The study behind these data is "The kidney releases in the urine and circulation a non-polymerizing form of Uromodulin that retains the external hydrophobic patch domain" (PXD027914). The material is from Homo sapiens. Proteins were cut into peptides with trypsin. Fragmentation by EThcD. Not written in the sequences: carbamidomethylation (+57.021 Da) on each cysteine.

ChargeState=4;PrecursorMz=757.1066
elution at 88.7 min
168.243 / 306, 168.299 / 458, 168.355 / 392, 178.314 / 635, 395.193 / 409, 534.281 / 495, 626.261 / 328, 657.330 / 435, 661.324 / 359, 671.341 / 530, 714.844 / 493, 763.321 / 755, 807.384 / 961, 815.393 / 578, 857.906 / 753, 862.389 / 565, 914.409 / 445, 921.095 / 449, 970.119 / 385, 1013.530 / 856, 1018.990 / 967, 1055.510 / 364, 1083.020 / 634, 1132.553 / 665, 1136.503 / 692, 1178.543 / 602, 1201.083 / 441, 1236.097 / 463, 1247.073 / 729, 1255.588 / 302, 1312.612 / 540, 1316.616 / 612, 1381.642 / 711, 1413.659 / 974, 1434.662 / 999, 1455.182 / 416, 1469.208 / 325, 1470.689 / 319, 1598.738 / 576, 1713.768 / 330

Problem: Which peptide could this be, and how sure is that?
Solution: TFEACHVAGAPPGTGQDNWLQTHFVER (confidence 0.99)

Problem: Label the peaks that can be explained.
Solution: 395.193 is c3, 534.281 is z4, 626.261 is c5, 657.330 is z10++, 661.324 is y17+++, 671.341 is z5, 714.844 is z11++, 763.321 is c6, 807.384 is z13++, 815.393 is y13++, 857.906 is z14++, 862.389 is c7, 914.409 is c18++, 921.095 is z25+++, 970.119 is z26+++, 1013.530 is z8, 1018.990 is z18++, 1055.510 is y19++, 1083.020 is z20++, 1132.553 is z21++, 1178.543 is c22++, 1201.083 is z22++, 1247.073 is c23++, 1255.588 is c12, 1312.612 is c13, 1316.616 is z24++, 1413.659 is c14, 1434.662 is c26++, 1470.689 is c15, 1598.738 is c16, 1713.768 is c17